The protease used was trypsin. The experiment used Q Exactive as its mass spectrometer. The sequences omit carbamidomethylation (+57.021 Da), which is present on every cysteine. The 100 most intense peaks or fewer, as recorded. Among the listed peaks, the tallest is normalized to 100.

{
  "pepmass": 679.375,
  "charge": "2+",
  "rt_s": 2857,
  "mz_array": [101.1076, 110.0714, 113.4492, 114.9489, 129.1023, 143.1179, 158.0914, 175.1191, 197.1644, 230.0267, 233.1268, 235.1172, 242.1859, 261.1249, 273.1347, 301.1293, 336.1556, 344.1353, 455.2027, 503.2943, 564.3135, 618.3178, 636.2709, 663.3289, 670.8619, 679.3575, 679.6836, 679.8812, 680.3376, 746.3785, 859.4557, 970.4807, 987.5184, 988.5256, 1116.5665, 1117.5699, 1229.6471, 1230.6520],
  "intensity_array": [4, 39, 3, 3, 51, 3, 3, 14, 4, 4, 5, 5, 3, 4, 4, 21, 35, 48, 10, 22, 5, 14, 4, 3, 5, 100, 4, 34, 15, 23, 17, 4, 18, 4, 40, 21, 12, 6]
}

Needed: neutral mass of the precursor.
Take the m/z, subtract 1.00728, multiply what remains by 2, and you get 1356.735 Da.

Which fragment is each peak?
175.1191 [y1] | 503.2943 [y4] | 618.3178 [y5] | 746.3785 [y6] | 859.4557 [y7] | 987.5184 [y8] | 1116.5665 [y9] | 1229.6471 [y10] | 242.1859 [b2] | 158.0914 [y1-NH3] | 970.4807 [y8-NH3] | 101.1076 [a1] | 670.8619 [precursor-NH3++] | 988.5256 [y8 M+1] | 1117.5699 [y9 M+1] | 1230.6520 [y10 M+1]

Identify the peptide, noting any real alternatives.
KIEQLQDTVQR
Est. probability: 99%
Not ruled out: nothing close